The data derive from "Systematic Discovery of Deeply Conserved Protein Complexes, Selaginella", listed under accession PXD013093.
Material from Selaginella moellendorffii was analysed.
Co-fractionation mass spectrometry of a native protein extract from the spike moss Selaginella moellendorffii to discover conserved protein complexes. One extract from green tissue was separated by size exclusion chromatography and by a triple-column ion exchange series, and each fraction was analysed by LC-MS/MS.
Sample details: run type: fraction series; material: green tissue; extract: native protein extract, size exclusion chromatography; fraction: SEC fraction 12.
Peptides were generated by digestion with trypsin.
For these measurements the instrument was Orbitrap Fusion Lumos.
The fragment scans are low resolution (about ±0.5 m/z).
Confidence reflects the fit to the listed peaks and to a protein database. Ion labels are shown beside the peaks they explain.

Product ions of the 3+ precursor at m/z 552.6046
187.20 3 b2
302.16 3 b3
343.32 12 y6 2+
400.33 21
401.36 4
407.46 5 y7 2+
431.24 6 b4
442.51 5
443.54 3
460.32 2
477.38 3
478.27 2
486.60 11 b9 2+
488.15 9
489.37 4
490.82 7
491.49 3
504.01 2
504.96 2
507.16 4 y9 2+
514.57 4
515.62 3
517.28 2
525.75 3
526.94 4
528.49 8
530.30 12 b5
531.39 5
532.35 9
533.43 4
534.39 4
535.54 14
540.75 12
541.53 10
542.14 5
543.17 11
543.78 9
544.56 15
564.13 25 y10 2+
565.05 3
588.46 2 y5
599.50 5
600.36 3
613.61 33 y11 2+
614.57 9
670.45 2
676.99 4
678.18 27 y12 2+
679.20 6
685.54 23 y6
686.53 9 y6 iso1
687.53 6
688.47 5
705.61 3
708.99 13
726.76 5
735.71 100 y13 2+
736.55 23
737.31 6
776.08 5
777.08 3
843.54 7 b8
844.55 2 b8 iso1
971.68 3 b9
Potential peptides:
  DADEVNQAKPGENLR | very strong
Formula: C67H110N22O27 | Calculated monoisotopic mass: 1654.7911 Da | Precursor error: +0.5 ppm | Share of listed intensity explained: 50% | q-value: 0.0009 | Observed mass: 1654.792 Da